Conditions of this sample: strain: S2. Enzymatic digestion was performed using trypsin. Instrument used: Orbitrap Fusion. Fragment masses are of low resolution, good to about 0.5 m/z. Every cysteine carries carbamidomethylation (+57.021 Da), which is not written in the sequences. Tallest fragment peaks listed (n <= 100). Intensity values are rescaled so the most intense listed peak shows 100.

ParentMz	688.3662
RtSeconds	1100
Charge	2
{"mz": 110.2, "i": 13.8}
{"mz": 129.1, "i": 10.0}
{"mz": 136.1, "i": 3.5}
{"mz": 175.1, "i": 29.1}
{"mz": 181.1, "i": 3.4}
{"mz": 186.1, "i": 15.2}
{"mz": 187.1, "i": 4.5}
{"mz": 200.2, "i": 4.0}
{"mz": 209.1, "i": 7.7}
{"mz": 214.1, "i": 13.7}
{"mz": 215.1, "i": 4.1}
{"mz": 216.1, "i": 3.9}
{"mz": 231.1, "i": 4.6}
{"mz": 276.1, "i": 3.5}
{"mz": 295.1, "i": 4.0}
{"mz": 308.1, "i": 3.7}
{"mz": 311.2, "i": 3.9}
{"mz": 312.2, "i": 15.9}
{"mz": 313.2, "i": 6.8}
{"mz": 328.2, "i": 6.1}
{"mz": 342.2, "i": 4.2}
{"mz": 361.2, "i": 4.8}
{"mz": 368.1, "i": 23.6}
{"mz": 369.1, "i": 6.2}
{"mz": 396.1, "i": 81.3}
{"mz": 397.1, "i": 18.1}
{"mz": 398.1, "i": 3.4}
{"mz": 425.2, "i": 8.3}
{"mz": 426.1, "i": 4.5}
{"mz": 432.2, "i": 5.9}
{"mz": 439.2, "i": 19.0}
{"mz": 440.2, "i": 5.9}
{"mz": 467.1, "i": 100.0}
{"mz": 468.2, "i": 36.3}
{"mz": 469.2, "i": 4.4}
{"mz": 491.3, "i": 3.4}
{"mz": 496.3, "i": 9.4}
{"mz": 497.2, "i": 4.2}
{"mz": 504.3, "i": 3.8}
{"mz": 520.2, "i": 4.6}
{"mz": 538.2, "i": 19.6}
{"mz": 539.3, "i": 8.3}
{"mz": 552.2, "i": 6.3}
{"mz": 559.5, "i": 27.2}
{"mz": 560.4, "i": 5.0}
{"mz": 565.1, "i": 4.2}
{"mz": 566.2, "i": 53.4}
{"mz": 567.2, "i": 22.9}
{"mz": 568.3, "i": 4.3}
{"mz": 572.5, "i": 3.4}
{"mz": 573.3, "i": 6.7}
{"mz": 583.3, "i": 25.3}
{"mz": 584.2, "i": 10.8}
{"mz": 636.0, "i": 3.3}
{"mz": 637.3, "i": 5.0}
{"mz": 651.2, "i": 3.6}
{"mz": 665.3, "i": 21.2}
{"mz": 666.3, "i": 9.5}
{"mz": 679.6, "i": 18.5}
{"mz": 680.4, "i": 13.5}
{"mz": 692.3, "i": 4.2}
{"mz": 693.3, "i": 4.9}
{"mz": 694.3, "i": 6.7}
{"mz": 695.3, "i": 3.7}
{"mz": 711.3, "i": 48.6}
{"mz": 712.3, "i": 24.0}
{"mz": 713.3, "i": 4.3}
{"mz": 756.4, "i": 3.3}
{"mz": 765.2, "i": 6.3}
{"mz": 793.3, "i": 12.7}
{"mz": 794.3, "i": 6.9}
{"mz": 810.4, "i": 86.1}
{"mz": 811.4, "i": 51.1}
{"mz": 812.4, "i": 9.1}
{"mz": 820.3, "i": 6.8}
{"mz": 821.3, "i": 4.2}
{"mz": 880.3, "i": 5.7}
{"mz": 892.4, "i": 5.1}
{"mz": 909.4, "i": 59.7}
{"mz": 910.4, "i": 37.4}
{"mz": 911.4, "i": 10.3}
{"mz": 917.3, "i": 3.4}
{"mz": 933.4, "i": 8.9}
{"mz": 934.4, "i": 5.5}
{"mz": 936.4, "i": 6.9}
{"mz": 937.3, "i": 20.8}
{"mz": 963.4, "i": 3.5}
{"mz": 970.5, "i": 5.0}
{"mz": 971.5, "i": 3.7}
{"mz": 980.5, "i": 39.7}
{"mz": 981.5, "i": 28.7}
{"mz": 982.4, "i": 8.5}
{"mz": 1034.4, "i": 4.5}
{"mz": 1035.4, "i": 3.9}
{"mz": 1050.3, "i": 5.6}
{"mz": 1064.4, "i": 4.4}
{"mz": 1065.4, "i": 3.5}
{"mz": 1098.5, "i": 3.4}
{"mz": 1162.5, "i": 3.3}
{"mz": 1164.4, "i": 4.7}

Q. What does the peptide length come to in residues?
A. Residue count: 12.

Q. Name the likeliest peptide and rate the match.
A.
1) (pyro)-QFHAVVQSAIHR (prob. 99%)

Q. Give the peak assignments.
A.
- y1, 175.1
- a2, 231.1
- y2-NH3, 295.1
- y2, 312.2
- a3, 368.1
- b3, 396.1
- b3 isotope, 397.1
- y3, 425.2
- a4, 439.2
- b4, 467.1
- b4 isotope, 468.2
- y4, 496.3
- y4 isotope, 497.2
- a5, 538.2
- y10 2+, 559.5
- b5, 566.2
- b5 isotope, 567.2
- y5, 583.3
- y5 isotope, 584.2
- a6, 637.3
- b6, 665.3
- b6 isotope, 666.3
- precursor-H2O 2+, 679.6
- y6-H2O, 693.3
- y6-NH3, 694.3
- y6-NH3 isotope, 695.3
- y6, 711.3
- y6 isotope, 712.3
- b7, 793.3
- b7 isotope, 794.3
- y7, 810.4
- y7 isotope, 811.4
- y8-NH3, 892.4
- y8, 909.4
- y8 isotope, 910.4
- b9-H2O, 933.4
- y9, 980.5
- y9 isotope, 981.5
- b10, 1064.4
- b10 isotope, 1065.4